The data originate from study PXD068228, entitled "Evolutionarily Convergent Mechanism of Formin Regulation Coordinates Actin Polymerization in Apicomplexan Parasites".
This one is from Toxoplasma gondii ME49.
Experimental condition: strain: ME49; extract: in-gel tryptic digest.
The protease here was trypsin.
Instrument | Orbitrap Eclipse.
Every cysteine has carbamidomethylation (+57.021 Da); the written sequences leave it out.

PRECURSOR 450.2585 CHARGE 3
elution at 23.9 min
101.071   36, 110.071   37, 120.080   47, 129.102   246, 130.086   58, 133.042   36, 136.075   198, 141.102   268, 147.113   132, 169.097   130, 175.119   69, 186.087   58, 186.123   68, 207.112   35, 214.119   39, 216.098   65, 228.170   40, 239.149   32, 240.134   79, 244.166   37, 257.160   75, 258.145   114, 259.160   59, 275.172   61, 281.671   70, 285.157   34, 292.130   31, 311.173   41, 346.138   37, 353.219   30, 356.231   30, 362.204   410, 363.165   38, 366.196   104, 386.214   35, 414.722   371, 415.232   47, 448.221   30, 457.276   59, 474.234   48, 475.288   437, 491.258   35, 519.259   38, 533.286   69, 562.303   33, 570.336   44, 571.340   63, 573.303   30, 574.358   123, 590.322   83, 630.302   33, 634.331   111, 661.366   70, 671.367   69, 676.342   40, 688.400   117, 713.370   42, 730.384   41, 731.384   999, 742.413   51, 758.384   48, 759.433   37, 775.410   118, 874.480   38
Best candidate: VKQYAANVLSQK 99%
Calculated mass: 1347.7510 Da; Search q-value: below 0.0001; Organism: Toxoplasma gondii; Precursor neutral mass: 1347.754 Da; Stretches of unproven order: V1-K2, Y4-A5
Peak annotations: 475.288 y4; 362.204 y3; 129.102 y1-H2O; 136.075 immonium Y; 147.113 y1; 574.358 y5; 775.410 b7; 688.400 y6; 258.145 y2-NH3; 257.160 y2-H2O; 661.366 b6; 671.367 y6-NH3; 275.172 y2; 457.276 y4-H2O; 130.086 y1-NH3; 742.413 y7-NH3; 758.384 b7-NH3; 228.170 b2; 874.480 b8; 363.165 internal-QYA; 759.433 y7; 101.071 immonium Q; 491.258 internal-KQYA; 285.157 internal-ANV; 573.303 b5-NH3; 356.231 b3